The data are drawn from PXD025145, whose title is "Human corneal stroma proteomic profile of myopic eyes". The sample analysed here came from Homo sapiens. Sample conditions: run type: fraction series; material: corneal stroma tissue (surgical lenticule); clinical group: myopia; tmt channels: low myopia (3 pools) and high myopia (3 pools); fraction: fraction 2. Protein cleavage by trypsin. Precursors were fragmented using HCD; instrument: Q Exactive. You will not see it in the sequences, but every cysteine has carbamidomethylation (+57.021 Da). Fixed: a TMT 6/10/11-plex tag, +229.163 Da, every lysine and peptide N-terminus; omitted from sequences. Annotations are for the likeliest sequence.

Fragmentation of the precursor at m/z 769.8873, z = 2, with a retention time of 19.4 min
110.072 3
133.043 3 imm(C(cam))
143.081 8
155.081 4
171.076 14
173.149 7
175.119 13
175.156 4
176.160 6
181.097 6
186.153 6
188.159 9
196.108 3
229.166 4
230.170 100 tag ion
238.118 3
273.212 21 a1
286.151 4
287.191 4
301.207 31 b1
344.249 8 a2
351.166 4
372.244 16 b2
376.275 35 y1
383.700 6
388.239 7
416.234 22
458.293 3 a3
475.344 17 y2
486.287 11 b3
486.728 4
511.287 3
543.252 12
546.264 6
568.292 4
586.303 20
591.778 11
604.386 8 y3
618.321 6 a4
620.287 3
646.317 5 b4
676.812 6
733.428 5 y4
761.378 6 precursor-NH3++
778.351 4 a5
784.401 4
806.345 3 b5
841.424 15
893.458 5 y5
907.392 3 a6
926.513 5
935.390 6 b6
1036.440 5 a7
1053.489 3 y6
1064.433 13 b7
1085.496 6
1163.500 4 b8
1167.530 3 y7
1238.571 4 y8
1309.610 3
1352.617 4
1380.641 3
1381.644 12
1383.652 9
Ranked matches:
#1 AANCCEEVK: near certain, 99%
Modified residues: only the fixed ones | Molecular formula: C57[13C]8H109N15[15N]2O21S2 | Monoisotopic mass: 1537.7634 Da | Error: -2.2 ppm | Cleavages seen: 8 of 8 | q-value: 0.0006 | Protein's organism: Homo sapiens